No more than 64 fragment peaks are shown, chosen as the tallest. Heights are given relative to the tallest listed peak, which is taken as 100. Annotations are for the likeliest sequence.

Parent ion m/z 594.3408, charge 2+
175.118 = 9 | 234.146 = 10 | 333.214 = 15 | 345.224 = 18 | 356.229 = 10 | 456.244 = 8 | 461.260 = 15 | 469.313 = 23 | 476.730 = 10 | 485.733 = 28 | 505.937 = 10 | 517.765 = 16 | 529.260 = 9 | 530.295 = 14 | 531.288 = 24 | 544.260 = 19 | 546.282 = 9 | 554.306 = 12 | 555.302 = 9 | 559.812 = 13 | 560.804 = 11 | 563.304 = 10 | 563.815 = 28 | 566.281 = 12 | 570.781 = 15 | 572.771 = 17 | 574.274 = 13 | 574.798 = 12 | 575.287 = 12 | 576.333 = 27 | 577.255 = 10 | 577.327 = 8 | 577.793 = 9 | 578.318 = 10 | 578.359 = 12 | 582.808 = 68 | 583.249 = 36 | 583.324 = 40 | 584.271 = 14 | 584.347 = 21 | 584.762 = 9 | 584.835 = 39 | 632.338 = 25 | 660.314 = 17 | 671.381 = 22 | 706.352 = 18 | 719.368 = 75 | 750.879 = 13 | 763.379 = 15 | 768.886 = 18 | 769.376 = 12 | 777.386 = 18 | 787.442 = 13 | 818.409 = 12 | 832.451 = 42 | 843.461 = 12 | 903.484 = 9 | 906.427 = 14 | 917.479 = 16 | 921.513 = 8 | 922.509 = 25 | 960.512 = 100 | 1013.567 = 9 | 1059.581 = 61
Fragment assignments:
  175.12 y1
  345.22 y3
  531.29 y5
  632.34 y6
  719.37 y7
  832.45 y8
  903.48 y9
  960.51 y10
  1059.58 y11
  530.30 y11(2+)
  356.23 b4
  469.31 b5
  843.46 b9
  1013.57 b11
Ranked matches:
#1 KVGALSTGQ[Deamidated]VAR (98%)
Modified residues: deamidation on Q9; Chemical formula: C50H90N16O17; Matched intensity: 34%; Order not fixed by the main ion series: G8-Q9, V10-A11

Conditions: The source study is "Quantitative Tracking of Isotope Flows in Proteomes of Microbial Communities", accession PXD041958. The sample: organism: acid mine drainage microbial community; material: biofilm; time: time point 0; setting: laboratory bioreactor, 40 °C, aerobic. enzyme=trypsin. Acquisition details: instrument LTQ Orbitrap Velos, fragmentation CID.